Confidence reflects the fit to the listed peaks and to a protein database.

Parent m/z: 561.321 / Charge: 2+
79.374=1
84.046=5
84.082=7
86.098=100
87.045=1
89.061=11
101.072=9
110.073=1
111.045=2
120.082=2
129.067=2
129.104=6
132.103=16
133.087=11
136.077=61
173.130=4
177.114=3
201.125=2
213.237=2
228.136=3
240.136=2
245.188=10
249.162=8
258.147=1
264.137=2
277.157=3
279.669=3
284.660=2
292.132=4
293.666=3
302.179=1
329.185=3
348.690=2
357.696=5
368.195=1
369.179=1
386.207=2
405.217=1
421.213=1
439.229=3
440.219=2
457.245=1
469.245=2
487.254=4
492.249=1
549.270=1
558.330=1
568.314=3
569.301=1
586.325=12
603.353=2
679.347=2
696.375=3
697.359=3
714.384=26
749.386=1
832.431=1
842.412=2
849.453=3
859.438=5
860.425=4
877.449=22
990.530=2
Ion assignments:
132.103 y1 +L
245.188 y2 +I
258.147 b2 +KE
386.207 b3 +Q
487.254 b4 +T
586.325 b5 +V
293.666 b5++
714.384 b6 +Q
357.696 b6++
877.449 b7 +Y
439.229 b7++
990.530 b8 +I
240.136 b2-H2O
368.195 b3-H2O
369.179 b3-NH3
469.245 b4-H2O
568.314 b5-H2O
569.301 b5-NH3
284.660 b5-H2O++
696.375 b6-H2O
697.359 b6-NH3
348.690 b6-H2O++
859.438 b7-H2O
860.425 b7-NH3
558.330 a5
849.453 a7
173.130 TV-CO internal
201.125 TV internal
228.136 VQ internal
249.162 YI-CO internal
264.137 QY-CO internal
277.157 YI internal
292.132 QY internal
329.185 QTV internal
405.217 QYI internal
457.245 QTVQ internal
492.249 TVQY internal
84.046 imm(E-H2O)
84.082 imm(K-NH3)
86.098 imm(L/I)
101.072 imm(Q)
136.077 imm(Y)
Match: KEQTVQYIL
Match confidence: 0.99
Lower-ranked matches: none
Mods: none
Chemical formula: C51H84N12O16
Theoretical neutral mass: 1120.6128 Da
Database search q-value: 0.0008
Organism: Homo sapiens
Observed mass: 1120.627 Da
Residues the ladder does not order: K1-E2

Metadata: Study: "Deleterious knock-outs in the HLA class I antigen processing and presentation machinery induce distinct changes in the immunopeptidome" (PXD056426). Organism of origin: Homo sapiens. The study examines how knocking out single genes of the HLA class I antigen processing and presentation machinery (B2M, TAP1, TAP2, TAPBP, IRF2, PDIA3, ERAP1, GANAB, SPPL3, CANX, CALR) in isogenic HAP1 cells changes the presented immunopeptidome compared with wild type cells. Three biological replicates per clone were immunoprecipitated for HLA-I peptides and measured by DDA and DIA, alongside shotgun proteomics. The samples were not digested with a protease. Mass spectrometer: Q Exactive HF. Fragmentation method: HCD.